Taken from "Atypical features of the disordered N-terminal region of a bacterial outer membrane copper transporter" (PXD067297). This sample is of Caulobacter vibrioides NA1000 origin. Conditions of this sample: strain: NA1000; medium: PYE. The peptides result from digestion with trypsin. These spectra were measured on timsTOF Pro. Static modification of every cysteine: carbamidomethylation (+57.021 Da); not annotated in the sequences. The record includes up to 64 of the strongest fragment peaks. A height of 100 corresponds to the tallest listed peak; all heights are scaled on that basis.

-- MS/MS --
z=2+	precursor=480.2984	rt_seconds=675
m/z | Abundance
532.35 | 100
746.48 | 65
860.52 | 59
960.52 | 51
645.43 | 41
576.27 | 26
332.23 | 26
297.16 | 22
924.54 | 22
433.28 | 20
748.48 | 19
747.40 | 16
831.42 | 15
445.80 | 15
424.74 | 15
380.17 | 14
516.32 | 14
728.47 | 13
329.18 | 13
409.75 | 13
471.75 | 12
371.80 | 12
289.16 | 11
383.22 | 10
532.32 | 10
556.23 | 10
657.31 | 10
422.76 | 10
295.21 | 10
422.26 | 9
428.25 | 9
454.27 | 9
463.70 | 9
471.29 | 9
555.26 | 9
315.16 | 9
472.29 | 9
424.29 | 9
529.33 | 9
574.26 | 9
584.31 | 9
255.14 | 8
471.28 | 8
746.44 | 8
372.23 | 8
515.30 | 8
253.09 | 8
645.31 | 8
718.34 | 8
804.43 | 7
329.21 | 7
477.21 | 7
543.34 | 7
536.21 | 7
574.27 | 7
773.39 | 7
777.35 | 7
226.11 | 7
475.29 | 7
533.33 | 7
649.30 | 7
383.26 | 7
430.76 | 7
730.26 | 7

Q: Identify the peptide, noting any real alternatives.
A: VNTIVTKGK
ID confidence: near certain, 99%

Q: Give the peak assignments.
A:
* 332.23 = y3
* 433.28 = y4
* 532.35 = y5
* 645.43 = y6
* 746.48 = y7
* 860.52 = y8
* 430.76 = y8²⁺
* 315.16 = b3
* 428.25 = b4
* 728.47 = y7-H2O
* 422.26 = y8-NH3²⁺
* 297.16 = b3-H2O
* 471.29 = parent-H2O²⁺
* 329.18 = int NTI
* 422.76 = y8-NH3²⁺ isotope